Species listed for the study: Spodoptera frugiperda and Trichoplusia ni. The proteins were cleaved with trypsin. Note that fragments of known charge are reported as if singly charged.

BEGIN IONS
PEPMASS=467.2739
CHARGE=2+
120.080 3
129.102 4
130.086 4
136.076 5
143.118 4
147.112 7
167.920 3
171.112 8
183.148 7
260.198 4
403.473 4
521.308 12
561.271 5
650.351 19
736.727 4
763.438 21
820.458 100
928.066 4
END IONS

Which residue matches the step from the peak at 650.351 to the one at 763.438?
Subtraction gives 113.087, which matches the residue mass of leucine or isoleucine (L/I) (113.084).

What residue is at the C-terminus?
Lysine, i.e. K.

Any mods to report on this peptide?
No, none to report.

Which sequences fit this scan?
LGLENFLK (confidence 0.99)

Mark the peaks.
- y1, 147.112
- y2, 260.198
- y4, 521.308
- y5, 650.351
- y6, 763.438
- y7, 820.458
- b2, 171.112
- y1-H2O, 129.102
- y1-NH3, 130.086
- a2, 143.118
- Imm-F, 120.080

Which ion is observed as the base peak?
mz=820.458; ion=y7; description=the last 7 residues (GLENFLK), charge 1+

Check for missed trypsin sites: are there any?
None were missed.